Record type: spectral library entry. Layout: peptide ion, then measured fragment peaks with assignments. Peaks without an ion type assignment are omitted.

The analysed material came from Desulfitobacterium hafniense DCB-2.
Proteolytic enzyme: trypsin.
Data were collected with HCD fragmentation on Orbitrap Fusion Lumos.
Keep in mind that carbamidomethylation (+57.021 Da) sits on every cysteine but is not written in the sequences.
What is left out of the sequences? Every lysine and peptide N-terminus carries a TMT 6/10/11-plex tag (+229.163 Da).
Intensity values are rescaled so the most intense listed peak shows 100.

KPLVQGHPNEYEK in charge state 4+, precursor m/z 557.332
> 110.07 84 = imm. H
> 136.08 10 = imm. Y
> 183.15 5 = int PL-CO
> 184.11 12 = int PN-CO
> 211.15 8 = int PL
> 212.10 42 = int PN
> 230.17 64 = tag ion
> 244.10 8 = int NE
> 294.22 20 = b_1++
> 341.15 27 = int PNE
> 376.28 53 = y_1
> 399.29 30 = b_3++
> 406.93 5 = b_7+++
> 448.83 37 = b_4++
> 477.30 12 = b_9+++
> 487.31 13 = y_2-H2O
> 504.77 16 = y_6++
> 505.32 71 = y_2
> 512.86 66 = b_5++
> 520.31 8 = b_10+++
> 541.37 100 = b_6++
> 553.08 5 = p-NH3++++
> 559.44 8 = a_1
> 587.43 39 = b_1
> 609.90 29 = b_7++
> 632.36 5 = int PLVQGH
> 668.39 60 = y_3
> 769.58 6 = a_3
> 779.42 12 = y_4-H2O
> 797.43 36 = y_4
> 797.57 9 = b_3
> 868.65 5 = a_4
> 894.45 8 = y_5-NH3
> 896.64 11 = b_4
> 911.48 34 = y_5
> 991.50 5 = y_6-NH3
> 1008.53 24 = y_6
> 1024.70 11 = b_5
> 1081.72 22 = b_6
Confidence: 0.99

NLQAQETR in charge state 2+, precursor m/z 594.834
> 101.07 8 = imm. Q
> 112.09 5 = imm. R-NH3
> 158.09 28 = y_1-NH3
> 175.12 54 = y_1
> 200.10 12 = int QA
> 230.17 54 = tag ion
> 242.15 4 = int LQ
> 258.11 5 = int QE
> 259.14 22 = y_2-NH3
> 276.17 100 = y_2
> 316.22 13 = a_1
> 344.22 54 = b_1
> 405.21 8 = y_3
> 429.31 16 = a_2
> 457.30 37 = b_2
> 516.24 5 = y_4-NH3
> 533.27 6 = y_4
> 557.36 10 = a_3
> 568.33 5 = b_3-NH3
> 585.36 77 = b_3
> 585.83 4 = p-H2O++
> 586.32 20 = p-NH3++
> 587.28 5 = y_5-NH3
> 604.31 16 = y_5
> 628.40 9 = a_4
> 639.37 4 = b_4-NH3
> 656.40 39 = b_4
> 715.34 6 = y_6-NH3
> 732.37 19 = y_6
> 756.46 13 = a_5
> 767.43 5 = b_5-NH3
> 784.46 36 = b_5
> 845.45 27 = y_7
> 885.50 9 = a_6
> 896.47 6 = b_6-NH3
> 913.50 40 = b_6
Confidence: 0.99

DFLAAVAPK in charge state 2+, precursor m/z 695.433
> 120.08 15 = imm. F
> 230.17 95 = tag ion
> 242.15 6 = int AAV
> 345.20 54 = b_1
> 376.28 59 = y_1
> 464.27 27 = a_2
> 473.33 100 = y_2
> 492.27 41 = b_2
> 544.37 33 = y_3
> 577.36 15 = a_3
> 605.35 42 = b_3
> 643.44 13 = y_4
> 648.40 7 = a_4
> 676.39 55 = b_4
> 714.47 8 = y_5
> 719.43 10 = a_5
> 747.43 67 = b_5
> 785.51 8 = y_6
> 846.50 33 = b_6
> 898.60 5 = y_7
> 917.53 21 = b_7
> 1045.67 5 = y_8
Confidence: 0.99